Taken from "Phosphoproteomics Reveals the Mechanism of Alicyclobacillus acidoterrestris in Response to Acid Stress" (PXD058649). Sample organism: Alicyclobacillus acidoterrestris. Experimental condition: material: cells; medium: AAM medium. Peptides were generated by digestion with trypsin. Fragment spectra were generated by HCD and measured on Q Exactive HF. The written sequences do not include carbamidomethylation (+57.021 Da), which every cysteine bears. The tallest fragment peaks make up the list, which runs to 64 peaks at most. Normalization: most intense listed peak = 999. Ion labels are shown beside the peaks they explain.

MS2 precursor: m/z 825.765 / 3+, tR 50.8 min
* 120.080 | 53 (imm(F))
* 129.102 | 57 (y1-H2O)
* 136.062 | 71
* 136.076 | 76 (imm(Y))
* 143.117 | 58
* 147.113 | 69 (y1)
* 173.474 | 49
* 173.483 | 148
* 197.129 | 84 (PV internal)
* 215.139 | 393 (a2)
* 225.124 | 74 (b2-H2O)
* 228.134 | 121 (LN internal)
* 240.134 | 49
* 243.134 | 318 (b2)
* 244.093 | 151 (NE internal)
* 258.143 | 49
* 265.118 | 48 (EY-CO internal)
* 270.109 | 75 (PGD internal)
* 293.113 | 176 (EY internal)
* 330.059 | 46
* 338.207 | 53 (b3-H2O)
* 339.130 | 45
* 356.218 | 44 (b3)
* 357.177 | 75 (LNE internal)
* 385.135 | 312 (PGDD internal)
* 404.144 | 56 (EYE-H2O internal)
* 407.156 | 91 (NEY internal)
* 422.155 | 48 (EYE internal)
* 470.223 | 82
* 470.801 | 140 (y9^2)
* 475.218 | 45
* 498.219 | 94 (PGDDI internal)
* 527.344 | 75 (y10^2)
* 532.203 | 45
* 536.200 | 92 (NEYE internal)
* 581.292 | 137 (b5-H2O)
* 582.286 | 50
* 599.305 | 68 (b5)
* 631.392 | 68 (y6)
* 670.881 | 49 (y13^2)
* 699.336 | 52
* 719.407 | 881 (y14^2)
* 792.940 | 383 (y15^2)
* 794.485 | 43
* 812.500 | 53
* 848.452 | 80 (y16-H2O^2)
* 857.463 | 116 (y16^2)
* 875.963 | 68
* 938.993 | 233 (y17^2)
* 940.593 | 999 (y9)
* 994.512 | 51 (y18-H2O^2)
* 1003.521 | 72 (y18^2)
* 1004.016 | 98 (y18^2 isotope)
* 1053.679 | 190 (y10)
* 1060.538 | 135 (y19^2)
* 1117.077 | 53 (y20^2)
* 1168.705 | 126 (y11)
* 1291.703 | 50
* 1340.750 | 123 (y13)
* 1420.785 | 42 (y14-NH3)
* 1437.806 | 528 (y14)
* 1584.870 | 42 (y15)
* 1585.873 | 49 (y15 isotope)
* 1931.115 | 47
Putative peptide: ELLNEYEFPGDDIPVIRGSALK (prob. 99%)
Monoisotopic mass: 2474.2693 Da | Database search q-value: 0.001 | From protein: Elongation factor Tu (tuf, T0D867) | Position in protein: 156-177 | Precursor neutral mass: 2474.273 Da